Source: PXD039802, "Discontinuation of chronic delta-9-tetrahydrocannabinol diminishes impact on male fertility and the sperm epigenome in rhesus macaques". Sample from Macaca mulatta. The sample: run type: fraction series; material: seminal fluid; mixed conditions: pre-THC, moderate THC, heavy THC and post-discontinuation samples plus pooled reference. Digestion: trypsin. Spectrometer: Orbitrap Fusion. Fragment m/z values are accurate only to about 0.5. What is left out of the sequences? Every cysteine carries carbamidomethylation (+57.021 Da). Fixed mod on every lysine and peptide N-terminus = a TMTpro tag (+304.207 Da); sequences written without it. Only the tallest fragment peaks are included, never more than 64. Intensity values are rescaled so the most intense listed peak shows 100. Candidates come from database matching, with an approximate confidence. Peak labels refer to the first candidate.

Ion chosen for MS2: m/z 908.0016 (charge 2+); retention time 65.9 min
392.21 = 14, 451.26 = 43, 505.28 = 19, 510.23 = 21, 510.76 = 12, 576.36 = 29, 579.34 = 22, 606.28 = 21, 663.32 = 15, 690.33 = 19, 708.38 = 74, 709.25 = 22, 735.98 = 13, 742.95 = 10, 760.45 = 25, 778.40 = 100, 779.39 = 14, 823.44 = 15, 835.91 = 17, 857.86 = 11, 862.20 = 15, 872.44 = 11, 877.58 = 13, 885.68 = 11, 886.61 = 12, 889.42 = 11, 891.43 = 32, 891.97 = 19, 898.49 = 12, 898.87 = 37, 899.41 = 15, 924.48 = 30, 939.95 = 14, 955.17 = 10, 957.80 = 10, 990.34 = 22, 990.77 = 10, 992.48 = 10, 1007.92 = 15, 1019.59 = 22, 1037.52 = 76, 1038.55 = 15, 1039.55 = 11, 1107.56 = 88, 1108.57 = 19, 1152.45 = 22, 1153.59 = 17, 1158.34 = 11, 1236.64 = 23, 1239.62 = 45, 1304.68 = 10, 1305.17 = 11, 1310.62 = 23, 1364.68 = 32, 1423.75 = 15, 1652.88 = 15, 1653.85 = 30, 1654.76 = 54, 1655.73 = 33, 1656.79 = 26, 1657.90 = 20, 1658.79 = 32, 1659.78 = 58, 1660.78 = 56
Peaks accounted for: 451.26 is y1 | 579.34 is y2 | 708.38 is y3 | 823.44 is y4 | 924.48 is y5 | 1037.52 is y6 | 1152.45 is y7 | 1239.62 is y8 | 1310.62 is y9 | 1423.75 is y10 | 392.21 is b1 | 505.28 is b2 | 576.36 is b3 | 663.32 is b4 | 778.40 is b5 | 891.43 is b6 | 992.48 is b7 | 1107.56 is b8 | 1236.64 is b9 | 1364.68 is b10 | 690.33 is y3-H2O | 760.45 is b5-H2O | 898.87 is precursor-H2O++ | 709.25 is y3 iso1 | 779.39 is b5 iso1 | 1038.55 is y6 iso1 | 1108.57 is b8 iso1 | 1153.59 is y7 iso1
Possible sequences:
- SLASDITDEQK [very high, 99%]
Calculated mass: 1813.9919 Da | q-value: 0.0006 | Measured neutral mass: 1813.989 Da | Order taken from the database: none